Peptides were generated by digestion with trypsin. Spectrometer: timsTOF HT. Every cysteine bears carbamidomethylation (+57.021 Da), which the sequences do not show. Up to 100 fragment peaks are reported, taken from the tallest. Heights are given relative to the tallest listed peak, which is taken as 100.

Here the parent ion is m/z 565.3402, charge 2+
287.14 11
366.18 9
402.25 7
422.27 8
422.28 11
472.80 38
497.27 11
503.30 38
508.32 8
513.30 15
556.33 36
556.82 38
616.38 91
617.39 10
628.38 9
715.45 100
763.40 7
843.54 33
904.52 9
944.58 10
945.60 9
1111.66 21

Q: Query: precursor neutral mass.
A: Result 1128.666 Da; calc: (m/z − 1.00728) × 2.

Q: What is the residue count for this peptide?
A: A total of 10 residues.

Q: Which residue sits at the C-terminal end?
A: Arginine, symbol R.

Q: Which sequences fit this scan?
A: NATKVITLNR (0.99)

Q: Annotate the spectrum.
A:
- b3, 287.14
- y3, 402.25
- y7++, 422.28
- y8++, 472.80
- b5-NH3, 497.27
- y4, 503.30
- y9++, 508.32
- precursor-H2O++, 556.33
- precursor-NH3++, 556.82
- y5, 616.38
- y6, 715.45
- y7, 843.54
- y8, 944.58